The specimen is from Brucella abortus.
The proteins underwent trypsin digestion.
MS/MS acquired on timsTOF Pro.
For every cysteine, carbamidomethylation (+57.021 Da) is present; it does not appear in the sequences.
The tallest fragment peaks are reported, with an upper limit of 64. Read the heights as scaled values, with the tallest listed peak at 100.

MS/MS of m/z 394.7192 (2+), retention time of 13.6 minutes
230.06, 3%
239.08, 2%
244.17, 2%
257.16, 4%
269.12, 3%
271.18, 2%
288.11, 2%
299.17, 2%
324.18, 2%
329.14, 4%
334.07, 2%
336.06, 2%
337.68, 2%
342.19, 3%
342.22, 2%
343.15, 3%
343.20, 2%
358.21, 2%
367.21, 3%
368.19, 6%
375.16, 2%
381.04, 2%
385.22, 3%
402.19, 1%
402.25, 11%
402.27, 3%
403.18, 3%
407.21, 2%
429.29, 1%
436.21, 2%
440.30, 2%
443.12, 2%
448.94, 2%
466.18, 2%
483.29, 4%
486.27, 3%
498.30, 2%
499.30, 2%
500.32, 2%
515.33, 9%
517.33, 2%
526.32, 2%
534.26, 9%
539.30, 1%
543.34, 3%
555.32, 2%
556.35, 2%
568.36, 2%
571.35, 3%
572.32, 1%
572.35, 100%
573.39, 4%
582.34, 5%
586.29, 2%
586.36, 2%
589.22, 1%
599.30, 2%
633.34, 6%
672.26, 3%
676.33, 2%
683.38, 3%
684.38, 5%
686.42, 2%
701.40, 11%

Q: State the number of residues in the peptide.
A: 7 amino acid residues.

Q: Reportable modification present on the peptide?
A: No, none.

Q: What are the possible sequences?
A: SEGLQVR - 0.99

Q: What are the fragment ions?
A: 402.25 (y3); 515.33 (y4); 572.35 (y5); 701.40 (y6); 257.16 (y2-NH3); 385.22 (y3-NH3); 498.30 (y4-NH3); 555.32 (y5-NH3); 683.38 (y6-H2O); 684.38 (y6-NH3); 299.17 (GLQ internal)

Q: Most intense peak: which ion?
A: Assignment for m/z 572.35: y5, i.e. the last 5 residues (GLQVR), charge 1+.

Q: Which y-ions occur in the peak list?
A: y3, y4, y5 and y6.

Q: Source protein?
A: Leucine--tRNA ligase (leuS, Q57B80), residues 228 to 234.